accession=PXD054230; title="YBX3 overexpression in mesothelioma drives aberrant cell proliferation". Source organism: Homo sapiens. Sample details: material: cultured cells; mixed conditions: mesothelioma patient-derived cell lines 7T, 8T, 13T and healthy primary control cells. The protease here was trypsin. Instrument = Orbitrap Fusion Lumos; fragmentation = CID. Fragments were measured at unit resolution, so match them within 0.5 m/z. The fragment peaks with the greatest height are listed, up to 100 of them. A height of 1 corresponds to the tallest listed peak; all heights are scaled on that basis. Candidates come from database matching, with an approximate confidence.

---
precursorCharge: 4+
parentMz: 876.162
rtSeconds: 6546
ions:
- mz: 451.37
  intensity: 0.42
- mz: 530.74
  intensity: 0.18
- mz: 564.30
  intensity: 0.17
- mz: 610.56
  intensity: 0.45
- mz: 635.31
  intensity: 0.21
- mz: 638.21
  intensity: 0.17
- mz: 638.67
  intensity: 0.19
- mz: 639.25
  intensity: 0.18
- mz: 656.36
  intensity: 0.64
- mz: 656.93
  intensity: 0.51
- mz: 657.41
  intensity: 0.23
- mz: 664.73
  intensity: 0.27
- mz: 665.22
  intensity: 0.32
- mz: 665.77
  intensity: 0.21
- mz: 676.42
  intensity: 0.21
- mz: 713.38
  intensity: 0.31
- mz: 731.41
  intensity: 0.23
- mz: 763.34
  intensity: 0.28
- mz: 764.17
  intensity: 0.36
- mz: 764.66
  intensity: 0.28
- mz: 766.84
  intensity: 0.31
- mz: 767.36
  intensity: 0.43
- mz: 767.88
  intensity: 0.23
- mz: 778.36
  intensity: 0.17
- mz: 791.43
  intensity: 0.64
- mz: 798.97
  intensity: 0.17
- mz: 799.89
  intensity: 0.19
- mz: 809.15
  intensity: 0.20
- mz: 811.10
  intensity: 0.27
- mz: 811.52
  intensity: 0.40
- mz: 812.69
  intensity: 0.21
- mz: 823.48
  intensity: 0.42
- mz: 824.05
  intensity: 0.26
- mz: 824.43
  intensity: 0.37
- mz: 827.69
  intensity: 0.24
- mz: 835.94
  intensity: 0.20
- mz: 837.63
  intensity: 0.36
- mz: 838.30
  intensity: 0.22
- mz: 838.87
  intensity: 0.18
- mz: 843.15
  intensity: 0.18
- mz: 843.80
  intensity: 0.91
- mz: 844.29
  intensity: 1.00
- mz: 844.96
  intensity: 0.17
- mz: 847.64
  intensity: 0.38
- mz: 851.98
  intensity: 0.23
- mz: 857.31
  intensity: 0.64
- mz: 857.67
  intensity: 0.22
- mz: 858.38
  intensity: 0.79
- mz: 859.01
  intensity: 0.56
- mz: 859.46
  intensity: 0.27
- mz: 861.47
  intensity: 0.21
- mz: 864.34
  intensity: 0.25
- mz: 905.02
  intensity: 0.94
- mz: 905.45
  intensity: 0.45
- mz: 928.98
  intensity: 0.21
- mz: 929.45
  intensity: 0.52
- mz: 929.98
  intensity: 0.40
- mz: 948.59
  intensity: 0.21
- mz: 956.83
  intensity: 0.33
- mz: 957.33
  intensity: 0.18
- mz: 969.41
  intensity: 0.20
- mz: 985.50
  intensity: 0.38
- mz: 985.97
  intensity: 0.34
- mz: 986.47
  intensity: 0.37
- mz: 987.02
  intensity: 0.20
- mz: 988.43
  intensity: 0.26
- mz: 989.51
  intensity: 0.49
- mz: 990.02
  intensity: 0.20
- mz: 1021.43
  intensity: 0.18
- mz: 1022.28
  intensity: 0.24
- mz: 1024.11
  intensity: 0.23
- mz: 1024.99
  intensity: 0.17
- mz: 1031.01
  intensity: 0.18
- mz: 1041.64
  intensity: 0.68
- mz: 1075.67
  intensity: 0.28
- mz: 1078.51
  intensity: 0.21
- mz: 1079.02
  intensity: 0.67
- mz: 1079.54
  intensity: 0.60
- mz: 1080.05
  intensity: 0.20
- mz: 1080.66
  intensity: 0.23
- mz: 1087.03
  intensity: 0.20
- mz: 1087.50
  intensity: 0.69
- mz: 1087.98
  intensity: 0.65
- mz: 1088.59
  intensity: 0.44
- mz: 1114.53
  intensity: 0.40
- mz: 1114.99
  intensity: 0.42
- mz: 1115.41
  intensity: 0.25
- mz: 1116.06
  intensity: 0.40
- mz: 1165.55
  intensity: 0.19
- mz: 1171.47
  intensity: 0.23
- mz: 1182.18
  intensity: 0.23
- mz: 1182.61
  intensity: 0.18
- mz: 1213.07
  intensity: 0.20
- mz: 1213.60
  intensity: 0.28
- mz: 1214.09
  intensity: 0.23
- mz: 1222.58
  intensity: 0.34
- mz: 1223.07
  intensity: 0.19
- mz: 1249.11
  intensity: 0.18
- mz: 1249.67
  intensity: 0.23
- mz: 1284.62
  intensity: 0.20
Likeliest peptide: [TMTpro]-YMEEMADTADAIEMATLDK[TMTpro]EMAEER
Confidence: 90%
Next best: none
Chemical formula: C134[13C]14H239N31[15N]4O53S4
Bond coverage: 10 of 24
Protein match: Dynactin subunit 1 (DCTN1, Q14203)
Observed mass: 3500.619 Da
Order not fixed by the main ion series: Y1-E4, D7-T8, D10-A11, M14-K19, M21-R25
Identified fragments: 635.31 y5, 764.17 y6, 823.48 b12 2+, 857.31 b4, 864.34 y12 2+, 929.45 y13 2+, 985.50 y14 2+, 988.43 b5, 1079.02 y16 2+, 1114.53 y17 2+, 1222.58 y19 2+